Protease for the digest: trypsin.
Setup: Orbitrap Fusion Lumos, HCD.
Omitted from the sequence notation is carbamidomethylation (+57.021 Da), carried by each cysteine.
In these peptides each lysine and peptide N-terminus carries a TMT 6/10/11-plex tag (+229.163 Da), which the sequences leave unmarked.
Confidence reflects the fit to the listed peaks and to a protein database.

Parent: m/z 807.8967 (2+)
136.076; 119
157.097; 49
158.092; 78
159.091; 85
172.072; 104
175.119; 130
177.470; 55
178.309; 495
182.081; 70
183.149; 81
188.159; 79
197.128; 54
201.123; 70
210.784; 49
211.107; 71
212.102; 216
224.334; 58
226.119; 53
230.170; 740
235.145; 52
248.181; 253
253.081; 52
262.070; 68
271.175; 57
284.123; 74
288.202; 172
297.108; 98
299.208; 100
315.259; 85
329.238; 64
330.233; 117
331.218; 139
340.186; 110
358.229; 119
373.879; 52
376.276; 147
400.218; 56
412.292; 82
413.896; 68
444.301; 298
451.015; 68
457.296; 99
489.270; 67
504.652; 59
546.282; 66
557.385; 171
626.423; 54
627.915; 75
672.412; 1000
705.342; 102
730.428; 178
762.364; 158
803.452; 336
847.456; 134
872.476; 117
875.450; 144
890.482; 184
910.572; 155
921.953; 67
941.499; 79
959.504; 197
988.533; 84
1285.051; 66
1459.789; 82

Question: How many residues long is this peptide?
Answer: Its length is 13 residues.

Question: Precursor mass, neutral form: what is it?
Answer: 1613.779 Da, found by subtracting 1.00728 from the m/z and multiplying the difference by 2.

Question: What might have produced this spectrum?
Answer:
* TIIDMSSANGVDY	0.99

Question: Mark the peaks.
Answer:
136.08  imm Y
182.08  y_1
230.17  cleaved tag
297.11  y_2
331.22  b_1
444.30  b_2
557.39  b_3
672.41  b_4
803.45  b_5
872.48  b_6-18
890.48  b_6
959.50  b_7-18